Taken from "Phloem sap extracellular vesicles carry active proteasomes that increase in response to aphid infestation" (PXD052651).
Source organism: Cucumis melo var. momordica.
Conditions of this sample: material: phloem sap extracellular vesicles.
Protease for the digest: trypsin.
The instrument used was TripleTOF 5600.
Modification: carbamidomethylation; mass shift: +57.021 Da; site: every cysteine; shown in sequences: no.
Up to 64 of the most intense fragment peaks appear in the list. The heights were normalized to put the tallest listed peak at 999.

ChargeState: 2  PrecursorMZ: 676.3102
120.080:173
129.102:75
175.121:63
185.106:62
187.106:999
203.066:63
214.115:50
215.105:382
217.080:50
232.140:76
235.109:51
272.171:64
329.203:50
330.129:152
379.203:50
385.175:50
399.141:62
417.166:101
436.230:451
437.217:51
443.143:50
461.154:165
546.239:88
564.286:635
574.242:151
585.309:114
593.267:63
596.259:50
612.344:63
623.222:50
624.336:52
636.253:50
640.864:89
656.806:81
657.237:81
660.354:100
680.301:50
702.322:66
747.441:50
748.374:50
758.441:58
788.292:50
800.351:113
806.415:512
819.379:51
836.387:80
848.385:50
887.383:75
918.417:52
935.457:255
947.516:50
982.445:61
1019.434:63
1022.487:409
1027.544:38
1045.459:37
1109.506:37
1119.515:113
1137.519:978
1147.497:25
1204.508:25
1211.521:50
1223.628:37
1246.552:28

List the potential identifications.
DVDSEEIQGFGR, 99%

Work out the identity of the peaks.
a(2) = 187.11; y(10) = 1137.52; y(5) = 564.29; y(7) = 806.42; y(4) = 436.23; y(9) = 1022.49; b(2) = 215.11; y(8) = 935.46; immonium F = 120.08; int. DSEE = 461.15; b(3) = 330.13; y(10)-H2O = 1119.52; b(4) = 417.17; y(6)-NH3 = 660.35; b(6)-H2O = 657.24; y(2) = 232.14; y(1) = 175.12; int. DS = 203.07; y(3) = 379.20; int. SE = 217.08

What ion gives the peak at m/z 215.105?
The ion observed at m/z 215.105 is b(2). It represents the first 2 residues (DV), charge 1+.

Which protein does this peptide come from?
Cystatin (E5676_scaffold98G00040, A0A5D3C5B1), residues 19 to 30.

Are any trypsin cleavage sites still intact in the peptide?
There are none.